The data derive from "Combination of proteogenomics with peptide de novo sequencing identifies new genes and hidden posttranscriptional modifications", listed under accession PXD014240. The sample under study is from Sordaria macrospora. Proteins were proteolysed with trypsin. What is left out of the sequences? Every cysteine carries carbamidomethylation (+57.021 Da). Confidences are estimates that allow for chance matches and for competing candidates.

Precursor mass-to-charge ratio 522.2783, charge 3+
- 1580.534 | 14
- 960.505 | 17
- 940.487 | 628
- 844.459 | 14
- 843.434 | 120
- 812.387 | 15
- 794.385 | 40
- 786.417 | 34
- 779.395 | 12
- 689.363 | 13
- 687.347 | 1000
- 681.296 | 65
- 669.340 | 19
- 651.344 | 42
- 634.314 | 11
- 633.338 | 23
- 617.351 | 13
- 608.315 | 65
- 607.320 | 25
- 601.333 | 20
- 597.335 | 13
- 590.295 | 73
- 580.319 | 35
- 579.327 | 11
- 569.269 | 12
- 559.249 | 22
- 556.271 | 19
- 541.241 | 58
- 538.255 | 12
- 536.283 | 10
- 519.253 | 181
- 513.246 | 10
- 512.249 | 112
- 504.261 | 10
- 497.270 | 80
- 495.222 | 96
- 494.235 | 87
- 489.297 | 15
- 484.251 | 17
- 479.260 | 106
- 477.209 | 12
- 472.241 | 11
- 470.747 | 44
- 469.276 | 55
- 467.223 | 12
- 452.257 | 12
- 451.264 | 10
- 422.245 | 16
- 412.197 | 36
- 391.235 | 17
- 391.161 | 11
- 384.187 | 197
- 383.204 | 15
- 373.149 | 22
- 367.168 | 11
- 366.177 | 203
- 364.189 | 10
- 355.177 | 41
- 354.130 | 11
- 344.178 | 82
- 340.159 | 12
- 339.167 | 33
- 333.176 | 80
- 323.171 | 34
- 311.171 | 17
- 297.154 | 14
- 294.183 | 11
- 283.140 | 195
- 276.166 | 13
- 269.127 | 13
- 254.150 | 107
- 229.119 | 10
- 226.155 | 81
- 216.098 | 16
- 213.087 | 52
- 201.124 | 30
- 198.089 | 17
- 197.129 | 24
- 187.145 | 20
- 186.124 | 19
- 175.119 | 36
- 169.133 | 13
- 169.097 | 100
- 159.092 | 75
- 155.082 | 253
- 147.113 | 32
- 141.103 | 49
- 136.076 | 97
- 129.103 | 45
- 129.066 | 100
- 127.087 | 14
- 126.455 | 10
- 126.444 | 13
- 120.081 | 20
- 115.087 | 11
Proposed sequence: GAPANTIPGVPAWGEK [0.99]
PTMs: none
Chemical formula: C71H109N19O21
Theoretical neutral mass: 1563.8045 Da
Precursor mass error: +5.4 ppm
Explained intensity: 73%
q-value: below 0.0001
Precursor neutral mass: 1563.813 Da
Order not fixed by the main ion series: G1-A2, P3-A4, N5-T6, G14-E15
Peak identities:
- y1, 147.11
- y3, 333.18
- y4, 519.25
- y5, 590.30
- y6, 687.35
- y6 2+, 344.18
- y7, 786.42
- y8, 843.43
- y9, 940.49
- y9 2+, 470.75
- b2, 129.07
- b4, 297.15
- b6, 512.25
- b9, 779.40
- y1-H2O, 129.10
- y6-H2O, 669.34
- b6-H2O, 494.24
- b6-NH3, 495.22
- b7-H2O, 607.32
- b7-NH3, 608.32
- a6, 484.25
- internal PG-CO, 127.09
- internal AP-CO, 141.10
- internal PG, 155.08
- internal AP, 169.10
- internal VP-CO, 169.13
- internal VP, 197.13
- internal NT-H2O, 198.09
- internal NT, 216.10
- internal PGV, 254.15
- internal PAN, 283.14
- internal PAW, 355.18
- internal WGE, 373.15
- internal PANT, 384.19
- internal PAWG, 412.20
- internal PANTI, 497.27
- internal PAWGE, 541.24
- immonium W, 159.09